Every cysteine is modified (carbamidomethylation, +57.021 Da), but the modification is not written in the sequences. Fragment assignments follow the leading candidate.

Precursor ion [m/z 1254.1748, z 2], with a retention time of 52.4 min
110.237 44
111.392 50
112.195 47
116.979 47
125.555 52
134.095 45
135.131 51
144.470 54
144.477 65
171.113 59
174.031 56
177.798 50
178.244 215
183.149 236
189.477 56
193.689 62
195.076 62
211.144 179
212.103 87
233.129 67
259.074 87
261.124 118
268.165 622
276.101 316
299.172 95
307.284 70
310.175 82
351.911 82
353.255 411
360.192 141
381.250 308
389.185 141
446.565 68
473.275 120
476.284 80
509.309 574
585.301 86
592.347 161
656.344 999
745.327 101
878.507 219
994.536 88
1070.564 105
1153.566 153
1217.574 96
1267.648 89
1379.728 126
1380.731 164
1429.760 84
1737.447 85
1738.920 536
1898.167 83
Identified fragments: 310.18 -> y2; 878.51 -> y8; 1153.57 -> y10; 1379.73 -> y12; 1738.92 -> y15; 211.14 -> b2; 268.17 -> b3; 381.25 -> b4; 509.31 -> b5; 656.34 -> b6; 592.35 -> b6-CH4SO; 183.15 -> a2; 353.26 -> a4; 171.11 -> internal-LG; 233.13 -> internal-PY-CO; 261.12 -> internal-PY; 276.10 -> internal-QM(+15.99); 299.17 -> internal-GIQ; 360.19 -> internal-PYV; 389.19 -> internal-IQM(+15.99); 473.28 -> internal-IPYV; 1380.73 -> y12 M+1
Peptide: (+26.02)-ALGIQM(+15.99)IPYVLICDGKGNIVYK, possible, 40%; or something else, possible, 60%

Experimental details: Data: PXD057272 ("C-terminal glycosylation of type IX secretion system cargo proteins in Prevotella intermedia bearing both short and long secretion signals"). The origin of the sample is Prevotella intermedia ATCC 25611 = DSM 20706. Sample conditions: strain: ATCC 25611; medium: brain-heart infusion and tryptic soy broth with hemin, vitamin K and cysteine; time: 24 h growth. Digestion enzyme: trypsin. Analysis was carried out on Orbitrap Fusion Lumos.